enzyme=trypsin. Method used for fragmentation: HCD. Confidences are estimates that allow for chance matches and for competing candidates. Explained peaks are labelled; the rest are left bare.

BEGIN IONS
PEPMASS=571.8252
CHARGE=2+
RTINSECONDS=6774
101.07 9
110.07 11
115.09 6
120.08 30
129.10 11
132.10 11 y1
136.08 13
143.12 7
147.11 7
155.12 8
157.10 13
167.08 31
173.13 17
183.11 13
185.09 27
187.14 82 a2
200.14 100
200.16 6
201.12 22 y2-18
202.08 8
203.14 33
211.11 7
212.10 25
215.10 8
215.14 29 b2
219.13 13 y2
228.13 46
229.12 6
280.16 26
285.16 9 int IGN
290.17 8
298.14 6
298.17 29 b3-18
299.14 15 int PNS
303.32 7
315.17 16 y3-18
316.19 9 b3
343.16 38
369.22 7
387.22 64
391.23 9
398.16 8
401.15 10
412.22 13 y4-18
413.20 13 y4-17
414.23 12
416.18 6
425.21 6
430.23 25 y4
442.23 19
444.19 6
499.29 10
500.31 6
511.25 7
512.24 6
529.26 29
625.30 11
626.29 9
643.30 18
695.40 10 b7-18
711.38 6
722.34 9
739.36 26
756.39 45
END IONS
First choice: TITIGNLPNSI
Confidence: confident, 99%
Theoretical neutral mass: 1141.6343 Da
Cleavages seen: 5 of 10
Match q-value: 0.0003